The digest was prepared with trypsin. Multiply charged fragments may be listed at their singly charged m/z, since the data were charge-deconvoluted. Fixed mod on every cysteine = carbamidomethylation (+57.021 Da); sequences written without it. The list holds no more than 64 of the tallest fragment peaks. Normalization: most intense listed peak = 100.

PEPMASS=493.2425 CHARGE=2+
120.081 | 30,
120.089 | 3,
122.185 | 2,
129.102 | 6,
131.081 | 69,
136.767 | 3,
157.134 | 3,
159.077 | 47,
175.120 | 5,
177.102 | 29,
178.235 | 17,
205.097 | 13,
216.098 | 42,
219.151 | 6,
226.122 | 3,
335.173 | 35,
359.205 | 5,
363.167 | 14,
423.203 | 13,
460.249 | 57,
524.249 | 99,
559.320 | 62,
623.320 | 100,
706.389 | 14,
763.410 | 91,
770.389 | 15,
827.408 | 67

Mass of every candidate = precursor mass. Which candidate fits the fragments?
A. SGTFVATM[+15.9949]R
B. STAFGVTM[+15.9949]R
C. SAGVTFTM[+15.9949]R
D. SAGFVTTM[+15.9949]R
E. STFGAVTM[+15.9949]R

D = SAGFVTTM[+15.9949]R.

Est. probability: 99%
Fragment matches: 120.081 imm F; 131.081 a(2); 159.077 b(2); 175.120 y(1); 177.102 int. GF-CO; 205.097 int. GF; 216.098 b(3); 335.173 a(4); 359.205 y(3)-CH4SO; 363.167 b(4); 423.203 y(3); 460.249 y(4)-CH4SO; 524.249 y(4); 559.320 y(5)-CH4SO; 623.320 y(5); 706.389 y(6)-CH4SO; 763.410 y(7)-CH4SO; 770.389 y(6); 827.408 y(7)